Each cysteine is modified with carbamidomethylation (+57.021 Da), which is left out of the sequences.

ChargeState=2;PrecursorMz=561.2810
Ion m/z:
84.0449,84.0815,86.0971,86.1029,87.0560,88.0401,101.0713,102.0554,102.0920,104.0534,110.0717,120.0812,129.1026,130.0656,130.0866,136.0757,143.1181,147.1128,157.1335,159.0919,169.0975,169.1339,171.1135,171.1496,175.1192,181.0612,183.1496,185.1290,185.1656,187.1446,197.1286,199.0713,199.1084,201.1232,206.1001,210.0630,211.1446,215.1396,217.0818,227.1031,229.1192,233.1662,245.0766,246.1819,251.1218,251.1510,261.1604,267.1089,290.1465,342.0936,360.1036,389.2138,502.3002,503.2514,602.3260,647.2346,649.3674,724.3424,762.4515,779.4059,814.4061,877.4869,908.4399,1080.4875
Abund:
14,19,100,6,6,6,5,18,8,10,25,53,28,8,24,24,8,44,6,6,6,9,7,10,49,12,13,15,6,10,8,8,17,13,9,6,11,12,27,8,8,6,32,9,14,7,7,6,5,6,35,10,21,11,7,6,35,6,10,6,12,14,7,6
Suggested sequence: DEDLFIVDR
Estimated confidence: 99%
Lower-ranked matches: none
Mods: none
Chemical formula: C49H76N12O18
Calculated mass: 1120.5401 Da
Mass error: +6.6 ppm
Matched intensity: 50%
Cleavages seen: 7 of 8
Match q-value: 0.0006
Taxon: Caenorhabditis elegans
Measured neutral mass: 1120.547 Da
Residues whose order the peaks leave open: D1-E2
Marked peaks: immonium L/I (86.0971); immonium F (120.0812); y1 (175.1192); b3 (360.1036); y5 (649.3674); b2 (245.0766); a2 (217.0818); y4 (502.3002); immonium E (102.0554); y7 (877.4869); immonium E-H2O (84.0449); internal DL-CO (201.1232); b7-H2O (814.4061); y3 (389.2138); y6 (762.4515); internal DL (229.1192); internal LF (261.1604); b3-H2O (342.0936); a1 (88.0401); internal LF-CO (233.1662); y2 (290.1465)

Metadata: Species in the dataset: Caenorhabditis elegans and Homo sapiens. Protein cleavage by trypsin. Fragmentation by HCD; spectra measured on Q Exactive HF.